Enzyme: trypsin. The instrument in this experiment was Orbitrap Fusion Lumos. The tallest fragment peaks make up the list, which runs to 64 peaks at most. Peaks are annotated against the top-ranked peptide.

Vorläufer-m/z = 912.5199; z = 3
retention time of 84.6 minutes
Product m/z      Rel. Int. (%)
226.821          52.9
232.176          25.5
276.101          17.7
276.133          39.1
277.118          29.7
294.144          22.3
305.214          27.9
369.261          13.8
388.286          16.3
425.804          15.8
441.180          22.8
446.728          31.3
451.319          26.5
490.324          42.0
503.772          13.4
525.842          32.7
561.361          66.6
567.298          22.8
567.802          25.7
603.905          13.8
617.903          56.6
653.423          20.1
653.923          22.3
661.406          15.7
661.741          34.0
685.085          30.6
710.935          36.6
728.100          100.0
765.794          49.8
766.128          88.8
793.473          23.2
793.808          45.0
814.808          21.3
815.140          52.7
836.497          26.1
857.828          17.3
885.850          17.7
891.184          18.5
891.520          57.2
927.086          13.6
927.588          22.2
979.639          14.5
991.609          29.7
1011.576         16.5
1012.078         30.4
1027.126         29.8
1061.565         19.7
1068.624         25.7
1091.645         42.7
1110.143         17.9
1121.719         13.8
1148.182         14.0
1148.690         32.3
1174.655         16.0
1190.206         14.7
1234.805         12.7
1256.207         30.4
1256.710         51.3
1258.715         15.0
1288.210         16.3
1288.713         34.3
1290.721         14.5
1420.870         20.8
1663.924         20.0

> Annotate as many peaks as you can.
- 294.14: y2
- 441.18: y3
- 369.26: b1++
- 425.80: b2++
- 979.64: b3
- 490.32: b3++
- 525.84: b4++
- 1121.72: b5
- 561.36: b5++
- 1234.81: b6
- 617.90: b6++
- 653.42: b7++
- 1420.87: b8
- 710.94: b8++
- 927.09: b9++
- 991.61: b10++
- 1027.13: b11++
- 1091.65: b12++
- 1148.18: b13++
- 276.13: y2-H2O
- 277.12: y2-NH3
- 891.18: precursor-CH4SO+++
- 305.21: tag ion
- 653.92: b7++ isotope
- 891.52: precursor-CH4SO+++ isotope
- 927.59: b9++ isotope
- 1148.69: b13++ isotope

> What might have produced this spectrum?
1. (+304.21)-K(+304.21)IEAALADK(+304.21)EAELM(+15.99)QF [almost certain, 99%]

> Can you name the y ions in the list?
y2 and y3.

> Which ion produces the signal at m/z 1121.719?
The signal at m/z 1121.719 corresponds to b5, namely the first 5 residues (KIEAA), charge 1+.